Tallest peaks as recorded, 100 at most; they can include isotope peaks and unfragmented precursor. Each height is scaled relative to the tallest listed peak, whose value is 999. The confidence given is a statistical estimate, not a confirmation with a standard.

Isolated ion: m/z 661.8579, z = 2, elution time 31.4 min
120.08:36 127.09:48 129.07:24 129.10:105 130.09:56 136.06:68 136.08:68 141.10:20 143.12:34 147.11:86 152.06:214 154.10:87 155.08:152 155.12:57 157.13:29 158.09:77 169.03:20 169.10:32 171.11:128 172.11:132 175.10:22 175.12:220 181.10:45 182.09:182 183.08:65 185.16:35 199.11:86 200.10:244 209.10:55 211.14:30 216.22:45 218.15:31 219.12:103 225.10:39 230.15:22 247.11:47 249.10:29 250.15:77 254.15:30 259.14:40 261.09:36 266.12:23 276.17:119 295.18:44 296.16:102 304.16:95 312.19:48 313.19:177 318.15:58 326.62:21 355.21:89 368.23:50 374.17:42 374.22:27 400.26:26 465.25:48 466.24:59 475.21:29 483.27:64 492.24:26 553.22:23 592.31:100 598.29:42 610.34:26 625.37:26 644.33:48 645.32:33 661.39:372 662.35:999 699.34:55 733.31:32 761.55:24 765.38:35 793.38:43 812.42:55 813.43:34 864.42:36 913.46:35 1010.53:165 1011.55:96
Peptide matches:
#1 QALPTLTDQHAK | 99%
Modified residues: none; Elemental formula: C57H95N17O19; Calculated mass: 1321.6990 Da; Intensity explained: 30%; Backbone bonds with an ion: 10 of 11; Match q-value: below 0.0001; From protein: Tail-specific protease (C-terminal-processing peptidase) (prc, B4ETI8); Observed mass: 1321.701 Da; Residues the ladder does not order: Q1-A2
Explained peaks: 129.10 y1-18; 130.09 y1-17; 147.11 y1; 172.11 a2; 182.09 b2-18; 183.08 b2-17; 200.10 b2; 218.15 y2; 295.18 b3-18; 296.16 b3-17; 312.19 LPT internal; 313.19 b3; 355.21 y3; 465.25 y4-18; 466.24 y4-17; 483.27 y4; 598.29 y5; 699.34 y6; 812.42 y7; 813.43 y7 13C; 913.46 y8; 1010.53 y9

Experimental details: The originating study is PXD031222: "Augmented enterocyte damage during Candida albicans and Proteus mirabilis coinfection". Species listed for the study: Candida albicans and Proteus mirabilis HI4320. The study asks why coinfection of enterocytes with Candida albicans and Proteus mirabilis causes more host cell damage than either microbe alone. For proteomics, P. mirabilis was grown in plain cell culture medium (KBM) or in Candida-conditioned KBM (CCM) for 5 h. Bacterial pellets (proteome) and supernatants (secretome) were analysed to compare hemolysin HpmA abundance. Conditions of this sample: strain: HI4320; medium: KBM cell culture medium; treatment: none (unconditioned medium); time: 5 h. Enzyme: trypsin. MS/MS acquired on Q Exactive HF.